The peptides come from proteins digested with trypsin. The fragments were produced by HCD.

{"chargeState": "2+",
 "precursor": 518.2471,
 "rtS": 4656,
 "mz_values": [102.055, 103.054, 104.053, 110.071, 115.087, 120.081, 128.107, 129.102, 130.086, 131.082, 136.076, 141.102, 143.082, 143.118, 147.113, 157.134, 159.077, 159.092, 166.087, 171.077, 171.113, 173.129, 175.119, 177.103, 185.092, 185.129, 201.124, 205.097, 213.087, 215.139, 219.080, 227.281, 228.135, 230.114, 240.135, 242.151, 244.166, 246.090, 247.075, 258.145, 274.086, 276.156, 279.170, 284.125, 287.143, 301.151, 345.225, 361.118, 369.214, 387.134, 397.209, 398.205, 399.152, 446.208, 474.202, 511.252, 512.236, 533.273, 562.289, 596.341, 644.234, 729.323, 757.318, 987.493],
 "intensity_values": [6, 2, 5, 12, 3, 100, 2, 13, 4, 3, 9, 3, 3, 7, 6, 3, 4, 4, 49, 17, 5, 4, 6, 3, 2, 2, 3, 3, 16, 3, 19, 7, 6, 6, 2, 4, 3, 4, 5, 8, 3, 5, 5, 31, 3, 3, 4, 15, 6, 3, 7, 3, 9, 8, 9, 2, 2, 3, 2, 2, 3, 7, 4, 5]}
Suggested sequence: DMGGLPDALF
Match probability: 98%
Next best: none found
Mods: none
Matched intensity: 61%
Cleavages seen: 5 of 9
Precursor neutral mass: 1034.480 Da
Peptide ends: one end was not made by the enzyme
Residues the ladder does not order: D1-M2, P6-A8
Fragment ions:
166.09 → y1
279.17 → y2
562.29 → y5
247.08 → b2
361.12 → b4
474.20 → b5
757.32 → b8
219.08 → a2
446.21 → a5
729.32 → a8
143.12 → internal GL-CO
157.13 → internal AL-CO
171.11 → internal GL
185.09 → internal PD-CO
185.13 → internal AL
213.09 → internal PD
228.14 → internal GGL
246.09 → internal MGG
284.13 → internal PDA
397.21 → internal LPDA
104.05 → imm. M
120.08 → imm. F